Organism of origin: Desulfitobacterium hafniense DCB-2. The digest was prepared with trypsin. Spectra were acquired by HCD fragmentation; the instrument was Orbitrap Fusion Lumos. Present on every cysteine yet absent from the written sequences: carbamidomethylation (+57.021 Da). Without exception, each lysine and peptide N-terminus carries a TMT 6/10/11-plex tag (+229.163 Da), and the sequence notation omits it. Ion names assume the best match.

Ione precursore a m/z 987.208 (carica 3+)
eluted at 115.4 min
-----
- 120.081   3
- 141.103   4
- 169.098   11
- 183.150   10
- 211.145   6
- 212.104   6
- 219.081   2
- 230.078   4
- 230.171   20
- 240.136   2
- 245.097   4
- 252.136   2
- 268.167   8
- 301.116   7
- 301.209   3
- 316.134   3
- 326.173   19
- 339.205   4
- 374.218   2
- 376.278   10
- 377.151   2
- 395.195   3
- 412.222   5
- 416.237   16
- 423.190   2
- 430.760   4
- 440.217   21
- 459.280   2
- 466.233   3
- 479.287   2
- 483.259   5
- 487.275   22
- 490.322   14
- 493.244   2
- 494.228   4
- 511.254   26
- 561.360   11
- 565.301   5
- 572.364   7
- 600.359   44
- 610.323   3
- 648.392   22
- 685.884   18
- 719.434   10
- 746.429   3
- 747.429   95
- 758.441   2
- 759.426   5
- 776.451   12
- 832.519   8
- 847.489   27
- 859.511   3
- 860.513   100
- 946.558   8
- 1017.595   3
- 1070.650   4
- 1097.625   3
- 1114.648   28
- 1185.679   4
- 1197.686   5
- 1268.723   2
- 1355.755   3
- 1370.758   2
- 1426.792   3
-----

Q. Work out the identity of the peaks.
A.
- y1+ +K, 376.278
- y2+ +N, 490.322
- y3+ +A, 561.360
- y4+ +S, 648.392
- y5+ +Q, 776.451
- y6+ +A, 847.489
- y7+ +V, 946.558
- y8+ +A, 1017.595
- y9+ +P, 1114.648
- b1+ +A, 301.209
- b2+ +D, 416.237
- b3+ +A, 487.275
- b4+ +I, 600.359
- b5+ +F, 747.429
- b6+ +I, 860.513
- b8+ +PI, 1070.650
- b9+ +D, 1185.679
- b11+ +NA, 1370.758
- y5-H2O+, 758.441
- y5-NH3+, 759.426
- y9-NH3+, 1097.625
- y10-CH4SO+, 1197.686
- y11-CH4SO+, 1268.723
- y12-CH4SO+, 1355.755
- y13-CH4SO+, 1426.792
- a3+, 459.280
- a4+, 572.364
- a5+, 719.434
- a6+, 832.519
- PA-CO internal, 141.103
- PA internal, 169.098
- IP-CO internal, 183.150
- IP internal, 211.145
- AM[Oxidation] internal, 219.081
- DN internal, 230.078
- M[Oxidation]P internal, 245.097
- PAV internal, 268.167
- DNA internal, 301.116
- AM[Oxidation]P internal, 316.134
- PID internal, 326.173
- PAVA internal, 339.205
- ASAM[Oxidation] internal, 377.151
- PIDN internal, 440.217
- PIDNA internal, 511.254
- PIDNAV internal, 610.323
- imm(F), 120.081
- cleaved tag, 230.171

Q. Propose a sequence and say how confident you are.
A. ADAIFIPIDNAVASAM[Oxidation]PAVAQSANK
Reliability: 0.99